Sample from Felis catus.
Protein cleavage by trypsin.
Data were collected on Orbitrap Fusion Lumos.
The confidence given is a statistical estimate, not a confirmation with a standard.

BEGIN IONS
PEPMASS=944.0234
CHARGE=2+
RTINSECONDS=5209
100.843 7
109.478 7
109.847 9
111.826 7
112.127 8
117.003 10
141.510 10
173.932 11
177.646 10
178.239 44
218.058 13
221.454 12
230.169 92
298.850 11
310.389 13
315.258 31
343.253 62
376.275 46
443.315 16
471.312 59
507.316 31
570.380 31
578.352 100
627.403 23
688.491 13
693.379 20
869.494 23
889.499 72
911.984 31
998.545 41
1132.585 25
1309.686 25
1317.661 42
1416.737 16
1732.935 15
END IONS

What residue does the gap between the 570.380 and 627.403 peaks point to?
Peak-to-peak difference 57.023; matches glycine (G), residue mass 57.021.

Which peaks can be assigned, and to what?
376.275 = y1 +K(+229.16); 507.316 = y2 +M; 578.352 = y3 +A; 693.379 = y4 +D; 889.499 = y6 +PV; 1132.585 = y8 +NE; 1317.661 = y10 +GQ; 1416.737 = y11 +V; 343.253 = b1 +(+229.16)-I; 471.312 = b2 +Q; 570.380 = b3 +V; 627.403 = b4 +G; 869.494 = b6 +QN; 998.545 = b7 +E; 1309.686 = b10 +PVD; 315.258 = a1; 443.315 = a2; 230.169 = tag ion

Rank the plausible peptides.
(+229.16)-IQVGQNEPVDAMK(+229.16)
Confidence in the match: secure

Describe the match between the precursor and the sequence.
m/z calculated: 944.0241. Resulting error: -0.8 ppm.

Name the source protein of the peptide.
Fatty acid hydroxylase domain-containing protein (FAXDC2, A0ABI7X008), residues 150 to 162.

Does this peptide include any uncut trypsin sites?
Count: 0.